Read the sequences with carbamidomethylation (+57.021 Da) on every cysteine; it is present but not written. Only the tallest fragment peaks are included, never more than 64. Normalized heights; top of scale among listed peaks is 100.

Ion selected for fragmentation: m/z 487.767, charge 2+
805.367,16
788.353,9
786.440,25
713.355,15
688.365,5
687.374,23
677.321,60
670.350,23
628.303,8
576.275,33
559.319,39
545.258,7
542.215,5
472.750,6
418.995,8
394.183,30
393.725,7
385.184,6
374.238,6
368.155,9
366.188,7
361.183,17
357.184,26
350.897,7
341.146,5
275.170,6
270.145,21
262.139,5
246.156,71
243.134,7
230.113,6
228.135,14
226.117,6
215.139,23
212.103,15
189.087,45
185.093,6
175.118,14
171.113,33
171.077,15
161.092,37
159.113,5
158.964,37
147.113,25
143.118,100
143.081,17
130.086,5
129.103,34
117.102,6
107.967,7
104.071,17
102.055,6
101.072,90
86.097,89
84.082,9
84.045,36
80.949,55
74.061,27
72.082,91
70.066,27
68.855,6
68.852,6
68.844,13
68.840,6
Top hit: TSVQGQVQK (99%)
Modifications: none | Calculated monoisotopic mass: 973.5193 Da | Matched intensity: 39% | Observed mass: 973.519 Da | Order not fixed by the main ion series: T1-S2, G5-Q6
Ion assignments: 147.113 -> y1 | 275.170 -> y2 | 374.238 -> y3 | 559.319 -> y5 | 687.374 -> y6 | 786.440 -> y7 | 393.725 -> y7++ | 189.087 -> b2 | 129.103 -> y1-H2O | 130.086 -> y1-NH3 | 670.350 -> y6-NH3 | 171.077 -> b2-H2O | 270.145 -> b3-H2O | 74.061 -> a1 | 161.092 -> a2 | 72.082 -> Imm-V | 84.045 -> Imm-Q-NH3 | 84.082 -> Imm-K-NH3 | 101.072 -> Imm-Q

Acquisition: The sample was prepared from Homo sapiens. Recorded for this sample: material: cord blood-derived erythroid cells; method: label-free, Q Exactive. The protease used was trypsin. The data were collected using HCD fragmentation.